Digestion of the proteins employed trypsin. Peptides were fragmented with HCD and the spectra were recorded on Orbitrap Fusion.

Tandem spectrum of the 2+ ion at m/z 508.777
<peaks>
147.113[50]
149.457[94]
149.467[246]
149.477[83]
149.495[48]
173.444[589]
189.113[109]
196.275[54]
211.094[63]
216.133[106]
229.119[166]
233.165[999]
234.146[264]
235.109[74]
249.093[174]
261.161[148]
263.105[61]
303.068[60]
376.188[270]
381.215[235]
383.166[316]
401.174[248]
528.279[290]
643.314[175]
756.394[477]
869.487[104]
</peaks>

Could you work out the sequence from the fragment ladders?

Converting the precursor at m/z 508.777 (2+) to neutral mass gives 1015.539 Da.

From the C-terminus, the y series, with water plus one proton (19.018) as its origin:
y1 147.113: +128.095 = K
y2 234.146: +87.033 = S
y3 381.215: +147.069 = F
y4 528.279: +147.064 = F
y5 643.314: +115.035 = D
y6 756.394: +113.080 = L/I
y7 869.487: +113.093 = L/I
What is left from the last y ion to MH+: 147.06 = F

Matched peptide: FIIDFFSK. Calculated mass: 1015.538 Da. Caveat: nothing in these steps tells L from I.

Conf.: secure
Assigned peaks: 147.11: y1+ | 216.13: y2-H2O+ | 229.12: internal-ID | 233.17: a2+ | 234.15: y2+ | 235.11: internal-FS | 261.16: b2+ | 263.11: internal-DF | 376.19: internal-IDF | 381.22: y3+ | 528.28: y4+ | 643.31: y5+ | 756.39: y6+ | 869.49: y7+